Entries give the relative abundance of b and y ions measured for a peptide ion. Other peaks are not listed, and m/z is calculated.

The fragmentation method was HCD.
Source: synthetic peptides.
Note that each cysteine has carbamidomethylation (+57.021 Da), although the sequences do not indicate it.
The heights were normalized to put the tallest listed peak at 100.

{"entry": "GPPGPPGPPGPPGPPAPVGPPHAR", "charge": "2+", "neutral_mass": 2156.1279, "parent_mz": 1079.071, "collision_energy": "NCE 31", "ms2": [[155.081, 22, "b2"], [175.119, 7, "y1"], [252.134, 8, "b3"], [309.156, 13, "b4"], [406.208, 19, "b5"], [480.268, 6, "y4"], [503.261, 13, "b6"], [560.283, 22, "b7"], [577.320, 10, "y5"], [634.342, 14, "y6"], [657.336, 8, "b8"], [673.870, 9, "y14++"], [754.388, 10, "b9"], [799.434, 48, "y17++"], [811.410, 16, "b10"], [827.944, 19, "y18++"], [830.463, 16, "y8"], [876.471, 7, "y19++"], [924.997, 100, "y20++"], [953.508, 17, "y21++"], [998.553, 6, "y10"], [1002.034, 25, "y22++"], [1050.561, 16, "y23++"], [1062.537, 8, "b13"], [1095.606, 11, "y11"], [1152.627, 4, "y12"], [1249.680, 10, "y13"], [1327.679, 7, "b16"], [1346.733, 23, "y14"], [1403.754, 6, "y15"], [1500.807, 21, "y16"], [1580.822, 4, "b19"], [1597.860, 14, "y17"], [1654.881, 5, "y18"], [1751.934, 17, "y19"], [1906.008, 10, "y21"]]}

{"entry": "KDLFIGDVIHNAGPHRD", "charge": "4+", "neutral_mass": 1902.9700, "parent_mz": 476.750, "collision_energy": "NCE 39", "ms2": [[134.045, 17, "y1"], [244.129, 46, "b2"], [262.632, 8, "y4++"], [290.146, 15, "y2"], [291.143, 6, "y5++"], [301.811, 8, "y8+++"], [326.662, 3, "y6++"], [339.506, 3, "y9+++"], [357.213, 42, "b3"], [383.683, 6, "y7++"], [427.205, 14, "y3"], [452.213, 90, "y8++"], [504.282, 60, "b4"], [508.755, 13, "y9++"], [524.258, 27, "y4"], [558.289, 6, "y10++"], [581.279, 40, "y5"], [615.802, 4, "y11++"], [617.366, 7, "b5"], [644.313, 20, "y12++"], [652.316, 49, "y6"], [700.855, 5, "y13++"], [766.359, 100, "y7"], [789.414, 13, "b7"], [903.418, 51, "y8"], [1016.502, 9, "y9"]]}

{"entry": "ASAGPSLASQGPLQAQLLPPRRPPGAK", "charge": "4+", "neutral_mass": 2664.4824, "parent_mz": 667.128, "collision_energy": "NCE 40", "ms2": [[147.113, 17, "y1"], [159.076, 40, "b2"], [230.114, 5, "b3"], [287.135, 12, "b4"], [313.193, 17, "y6++"], [372.224, 6, "y4"], [384.188, 4, "b5"], [439.770, 2, "y8++"], [469.277, 23, "y5"], [471.220, 7, "b6"], [488.296, 32, "y9++"], [544.838, 12, "y10++"], [580.353, 4, "y16+++"], [584.304, 17, "b7"], [601.380, 22, "y11++"], [625.378, 6, "y6"], [655.341, 11, "b8"], [665.409, 31, "y12++"], [700.928, 100, "y13++"], [764.957, 82, "y14++"], [821.499, 46, "y15++"], [870.026, 48, "y16++"], [898.536, 71, "y17++"], [927.453, 8, "b11"], [962.566, 11, "y18++"], [975.585, 9, "y9"], [1006.082, 18, "y19++"], [1041.600, 16, "y20++"], [1098.142, 4, "y21++"]]}

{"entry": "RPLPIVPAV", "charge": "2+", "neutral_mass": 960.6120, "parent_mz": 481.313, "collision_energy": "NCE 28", "ms2": [[118.086, 4, "y1"], [189.123, 3, "y2"], [232.653, 1, "b4++"], [254.161, 1, "b2"], [286.176, 59, "y3"], [289.195, 1, "b5++"], [338.729, 2, "b6++"], [367.245, 1, "b3"], [385.245, 1, "y4"], [387.255, 2, "b7++"], [577.382, 14, "b5"], [676.450, 100, "b6"], [844.540, 9, "b8"]]}

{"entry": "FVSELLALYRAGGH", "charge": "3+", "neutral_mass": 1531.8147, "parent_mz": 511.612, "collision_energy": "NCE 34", "ms2": [[156.077, 23, "y1"], [213.098, 6, "y2"], [247.144, 32, "b2"], [270.120, 5, "y3"], [330.664, 2, "y6++"], [334.176, 4, "b3"], [341.157, 8, "y4"], [387.206, 9, "y7++"], [422.725, 20, "y8++"], [463.219, 1, "b4"], [479.267, 27, "y9++"], [497.258, 14, "y5"], [535.809, 19, "y10++"], [576.303, 1, "b5"], [600.330, 3, "y11++"], [643.846, 19, "y12++"], [660.321, 48, "y6"], [689.380, 2, "b13++"], [693.380, 1, "y13++"], [773.405, 53, "y7"], [844.442, 100, "y8"], [957.526, 43, "y9"], [1070.611, 11, "y10"], [1199.653, 1, "y11"]]}

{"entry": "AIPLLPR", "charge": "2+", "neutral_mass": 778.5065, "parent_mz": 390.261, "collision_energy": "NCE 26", "ms2": [[175.119, 2, "y1"], [185.128, 6, "b2"], [272.172, 6, "y2"], [298.200, 100, "y5++"], [385.256, 27, "y3"], [498.340, 22, "y4"], [595.393, 48, "y5"]]}

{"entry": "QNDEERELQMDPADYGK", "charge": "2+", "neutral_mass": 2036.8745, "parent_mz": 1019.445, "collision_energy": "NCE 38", "ms2": [[147.113, 21, "y1"], [204.134, 71, "y2"], [243.109, 3, "b2"], [367.198, 84, "y3"], [482.225, 32, "y4"], [553.262, 5, "y5"], [650.314, 100, "y6"], [772.322, 4, "b6"], [1014.449, 12, "b8"], [1142.507, 11, "b9"], [1273.548, 6, "b10"], [1388.575, 68, "b11"]]}

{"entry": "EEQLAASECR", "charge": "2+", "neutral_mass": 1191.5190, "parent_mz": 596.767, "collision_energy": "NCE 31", "ms2": [[175.119, 4, "y1"], [259.092, 8, "b2"], [335.150, 15, "y2"], [347.153, 1, "y6++"], [387.151, 19, "b3"], [403.695, 1, "y7++"], [464.192, 8, "y3"], [467.724, 1, "y8++"], [500.235, 4, "b4"], [551.224, 42, "y4"], [571.272, 3, "b5"], [622.261, 78, "y5"], [642.309, 1, "b6"], [693.298, 100, "y6"], [806.383, 42, "y7"], [934.441, 17, "y8"], [1063.484, 1, "y9"]]}

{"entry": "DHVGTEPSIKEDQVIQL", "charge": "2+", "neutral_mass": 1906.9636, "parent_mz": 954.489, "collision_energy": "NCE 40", "ms2": [[132.102, 2, "y1"], [253.093, 100, "b2"], [260.160, 3, "y2"], [352.162, 28, "b3"], [409.183, 6, "b4"], [510.231, 4, "b5"], [597.293, 1, "b11++"], [639.273, 11, "b6"], [654.807, 1, "b12++"], [823.358, 3, "b8"], [936.442, 3, "b9"], [1308.607, 1, "b12"], [1436.665, 1, "b13"]]}

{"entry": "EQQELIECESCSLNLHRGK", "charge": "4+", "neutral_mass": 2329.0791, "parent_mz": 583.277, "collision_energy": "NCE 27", "ms2": [[147.113, 22, "y1"], [258.108, 28, "b2"], [360.235, 10, "y3"], [386.167, 7, "b3"], [462.772, 9, "y8++"], [487.563, 17, "y12+++"], [515.210, 27, "b4"], [530.577, 7, "y13+++"], [542.788, 19, "y9++"], [568.271, 18, "y14+++"], [586.304, 58, "y10++"], [610.378, 8, "y5"], [628.294, 76, "b5"], [650.825, 50, "y11++"], [730.840, 86, "y12++"], [741.378, 20, "b6"], [795.362, 100, "y13++"], [851.904, 7, "y14++"], [870.420, 8, "b7"]]}

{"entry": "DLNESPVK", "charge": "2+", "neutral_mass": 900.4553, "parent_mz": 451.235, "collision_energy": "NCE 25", "ms2": [[147.113, 10, "y1"], [229.118, 24, "b2"], [246.181, 2, "y2"], [337.179, 2, "y6++"], [343.161, 5, "b3"], [343.234, 11, "y3"], [393.721, 3, "y7++"], [430.266, 15, "y4"], [472.204, 2, "b4"], [559.236, 1, "b5"], [559.309, 16, "y5"], [673.352, 100, "y6"]]}

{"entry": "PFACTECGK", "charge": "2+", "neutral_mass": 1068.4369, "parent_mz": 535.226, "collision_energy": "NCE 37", "ms2": [[147.113, 20, "y1"], [204.134, 19, "y2"], [245.128, 57, "b2"], [316.166, 18, "b3"], [364.165, 100, "y3"], [377.647, 2, "y6++"], [476.196, 7, "b4"], [493.208, 23, "y4"], [594.255, 43, "y5"], [754.286, 49, "y6"], [825.323, 96, "y7"], [972.391, 54, "y8"]]}

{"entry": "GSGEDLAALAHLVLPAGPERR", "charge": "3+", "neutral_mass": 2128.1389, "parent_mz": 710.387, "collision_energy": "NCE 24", "ms2": [[145.061, 5, "b2"], [166.114, 3, "y2++"], [175.119, 4, "y1"], [202.082, 2, "b3"], [331.125, 11, "b4"], [331.220, 3, "y2"], [391.717, 7, "y7++"], [446.152, 10, "b5"], [448.259, 4, "y8++"], [497.793, 3, "y9++"], [554.335, 3, "y10++"], [559.236, 13, "b6"], [622.865, 15, "y11++"], [630.273, 8, "b7"], [658.383, 27, "y12++"], [701.310, 5, "b8"], [714.925, 36, "y13++"], [750.444, 65, "y14++"], [782.427, 3, "y7"], [785.962, 100, "y15++"], [814.394, 3, "b9"], [842.504, 26, "y16++"], [900.018, 47, "y17++"], [964.539, 7, "y18++"], [993.050, 16, "y19++"], [1347.727, 2, "b14"]]}

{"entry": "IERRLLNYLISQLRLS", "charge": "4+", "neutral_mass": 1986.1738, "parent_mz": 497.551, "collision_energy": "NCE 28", "ms2": [[106.050, 4, "y1"], [244.663, 1, "y4++"], [352.208, 7, "y6++"], [375.235, 8, "y3"], [408.751, 2, "y7++"], [448.277, 15, "b7++"], [457.942, 3, "b11+++"], [465.293, 2, "y8++"], [488.319, 28, "y4"], [529.809, 72, "b8++"], [586.351, 100, "b9++"], [590.356, 5, "b14+++"], [616.378, 18, "y5"], [628.051, 2, "b15+++"], [642.893, 38, "b10++"], [686.409, 16, "b11++"], [703.410, 44, "y6"], [750.438, 7, "b12++"], [816.494, 8, "y7"]]}